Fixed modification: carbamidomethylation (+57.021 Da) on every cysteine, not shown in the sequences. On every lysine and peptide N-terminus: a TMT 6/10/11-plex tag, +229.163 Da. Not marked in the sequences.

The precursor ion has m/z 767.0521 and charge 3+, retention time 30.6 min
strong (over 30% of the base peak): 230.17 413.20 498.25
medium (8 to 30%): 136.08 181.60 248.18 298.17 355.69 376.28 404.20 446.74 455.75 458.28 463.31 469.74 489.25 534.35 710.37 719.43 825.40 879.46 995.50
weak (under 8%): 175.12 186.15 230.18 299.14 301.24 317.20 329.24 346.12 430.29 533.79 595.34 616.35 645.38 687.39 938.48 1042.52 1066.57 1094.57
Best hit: VEHDDLGVYYCGQASK (0.99)
Modifications: only the fixed ones | Formula: C95[13C]8H157N23[15N]2O32S | Calculated mass: 2298.1356 Da | Matched intensity: 87% | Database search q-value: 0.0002 | Protein: Ig-like domain-containing protein (A0ABK0LDV7) | Protein's organism: Rattus norvegicus | Observed mass: 2298.134 Da | Order taken from the database: G12-Q13
What each peak is: 413.20: b5^2; 498.25: b7^2; 230.17: tag ion; 136.08: imm(Y); 534.35: y3; 355.69: b4^2; 376.28: y1; 463.31: y2; 458.28: b2; 825.40: b5; 995.50: b7; 719.43: y5; 298.17: b3^2; 879.46: y6; 404.20: b5-18^2; 469.74: b6^2; 489.25: b7-18^2; 710.37: b4; 1094.57: b8; 595.34: b3; 329.24: b1; 430.29: a2; 346.12: internal CGQ; 938.48: b6; 645.38: y4-17; 1042.52: y7; 301.24: a1; 1066.57: a8

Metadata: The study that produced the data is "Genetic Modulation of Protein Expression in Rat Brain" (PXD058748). Derived from Rattus norvegicus. The sample: material: whole brain. Protease used: trypsin. Recorded with HCD fragmentation (instrument: Orbitrap Fusion).